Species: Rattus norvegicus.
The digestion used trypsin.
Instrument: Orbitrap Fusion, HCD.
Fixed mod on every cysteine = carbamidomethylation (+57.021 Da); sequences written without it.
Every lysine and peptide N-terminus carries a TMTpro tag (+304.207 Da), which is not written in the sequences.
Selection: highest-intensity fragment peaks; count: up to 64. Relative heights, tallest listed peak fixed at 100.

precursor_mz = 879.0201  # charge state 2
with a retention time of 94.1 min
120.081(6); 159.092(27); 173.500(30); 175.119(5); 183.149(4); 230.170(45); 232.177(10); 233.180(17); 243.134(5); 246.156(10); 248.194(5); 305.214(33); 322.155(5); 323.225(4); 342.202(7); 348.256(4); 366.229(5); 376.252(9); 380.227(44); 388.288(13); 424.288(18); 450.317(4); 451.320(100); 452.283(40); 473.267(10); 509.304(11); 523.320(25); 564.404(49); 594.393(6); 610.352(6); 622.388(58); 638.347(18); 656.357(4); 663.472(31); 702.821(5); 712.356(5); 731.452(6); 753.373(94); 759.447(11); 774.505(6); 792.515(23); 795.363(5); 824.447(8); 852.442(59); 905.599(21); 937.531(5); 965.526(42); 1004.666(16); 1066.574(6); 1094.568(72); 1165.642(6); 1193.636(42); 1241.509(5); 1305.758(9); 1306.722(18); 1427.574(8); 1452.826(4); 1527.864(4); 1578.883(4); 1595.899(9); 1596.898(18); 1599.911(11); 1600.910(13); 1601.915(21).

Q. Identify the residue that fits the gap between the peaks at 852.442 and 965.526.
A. Delta = 113.084; match: leucine or isoleucine (L/I) (residue mass 113.084).

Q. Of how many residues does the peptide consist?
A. The peptide has 10 residues.

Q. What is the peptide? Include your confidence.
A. FGEDVLEVIK [0.99]

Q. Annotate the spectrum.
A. 451.320 y1+, 753.373 b4+, 1094.568 b7+, 852.442 b5+, 564.404 y2+, 1193.636 b8+, 965.526 b6+, 452.283 b1+, 305.214 cleaved tag, 663.472 y3+, 792.515 y4+, 905.599 y5+, 424.288 a1+, 638.347 b3+, 1306.722 b9+, 1004.666 y6+, 509.304 b2+, 1305.758 y9+, 824.447 a5+, 342.202 int(VLE), 120.081 immonium F, 774.505 y4-H2O+, 1165.642 a8+, 610.352 a3+, 1066.574 a7+, 243.134 int(LE), 937.531 a6+

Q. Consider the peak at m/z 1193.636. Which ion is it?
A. At m/z 1193.636 the ion is b8+, which denotes the first 8 residues (FGEDVLEV), charge 1+.

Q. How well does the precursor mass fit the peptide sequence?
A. The calculated value is m/z 879.0207, and the resulting error is -0.6 ppm.

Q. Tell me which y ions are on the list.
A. y1, y2, y3, y4, y5, y6 and y9.